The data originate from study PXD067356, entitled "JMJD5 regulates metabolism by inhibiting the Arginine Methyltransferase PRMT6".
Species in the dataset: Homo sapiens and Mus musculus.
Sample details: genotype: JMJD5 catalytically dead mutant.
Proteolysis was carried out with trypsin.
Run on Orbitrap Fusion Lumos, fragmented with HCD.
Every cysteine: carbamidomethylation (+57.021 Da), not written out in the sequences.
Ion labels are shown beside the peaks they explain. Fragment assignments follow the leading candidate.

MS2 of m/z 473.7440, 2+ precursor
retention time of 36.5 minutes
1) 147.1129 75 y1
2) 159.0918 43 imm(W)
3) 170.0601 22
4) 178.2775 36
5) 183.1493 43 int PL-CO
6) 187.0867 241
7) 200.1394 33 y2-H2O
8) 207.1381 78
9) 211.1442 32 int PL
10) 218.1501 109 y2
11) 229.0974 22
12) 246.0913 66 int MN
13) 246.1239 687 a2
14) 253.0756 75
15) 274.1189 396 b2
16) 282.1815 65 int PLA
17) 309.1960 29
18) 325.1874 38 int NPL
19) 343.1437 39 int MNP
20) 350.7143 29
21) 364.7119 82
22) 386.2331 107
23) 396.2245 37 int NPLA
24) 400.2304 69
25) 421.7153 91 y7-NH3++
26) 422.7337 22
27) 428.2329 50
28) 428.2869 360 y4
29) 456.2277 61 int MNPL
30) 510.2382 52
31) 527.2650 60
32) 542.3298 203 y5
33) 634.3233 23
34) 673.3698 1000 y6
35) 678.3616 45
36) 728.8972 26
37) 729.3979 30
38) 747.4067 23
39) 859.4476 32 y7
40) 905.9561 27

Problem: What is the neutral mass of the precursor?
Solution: The neutral mass is 945.473 Da, from (m/z − 1.00728) × 2.

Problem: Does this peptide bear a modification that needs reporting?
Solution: No, none.

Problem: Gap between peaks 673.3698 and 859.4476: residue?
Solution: With a residue mass of 186.0793, tryptophan (W) matches the gap of 186.0778.

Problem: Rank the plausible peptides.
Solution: SWMNPLAK
How sure: 99%

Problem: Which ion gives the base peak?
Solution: m/z: 673.3698 | Ion: y6 | Description: the last 6 residues (MNPLAK), charge 1+

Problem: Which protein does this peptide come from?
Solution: Trinucleotide repeat-containing gene 6B protein (TNRC6B, Q9UPQ9, Homo sapiens), residues 1057 to 1064 (other genes whose proteins hold it: 1).

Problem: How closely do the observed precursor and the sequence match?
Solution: The calculated m/z equals 473.7444; accordingly, the error equals -0.8 ppm.

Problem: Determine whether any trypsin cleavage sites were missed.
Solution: No, none.